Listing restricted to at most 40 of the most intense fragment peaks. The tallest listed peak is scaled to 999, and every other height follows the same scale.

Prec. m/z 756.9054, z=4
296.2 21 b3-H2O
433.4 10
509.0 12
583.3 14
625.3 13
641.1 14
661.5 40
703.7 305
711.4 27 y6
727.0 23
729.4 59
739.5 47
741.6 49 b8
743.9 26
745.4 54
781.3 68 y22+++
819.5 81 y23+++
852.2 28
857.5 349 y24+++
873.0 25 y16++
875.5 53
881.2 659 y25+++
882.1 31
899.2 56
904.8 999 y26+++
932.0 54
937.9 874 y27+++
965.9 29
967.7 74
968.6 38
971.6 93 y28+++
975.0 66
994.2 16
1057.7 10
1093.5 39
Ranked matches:
1. LTVAANNGVAQIKPTNSGLYTTVYDKTGK (confidence 99%)
Modified residues: none | Explained intensity: 75% | Backbone bonds with an ion: 10 of 28 | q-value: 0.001

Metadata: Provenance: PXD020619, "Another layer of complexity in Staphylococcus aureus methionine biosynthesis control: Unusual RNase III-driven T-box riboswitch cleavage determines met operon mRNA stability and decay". Biological source: Staphylococcus aureus subsp. aureus str. Newman. Experimental condition: strain: Newman; material: cells; medium: chemically defined medium without methionine; treatment: methionine addition after methionine deprivation; dose: 10 mM methionine. The proteins were cleaved with trypsin. The fragment scans are low resolution (about ±0.5 m/z).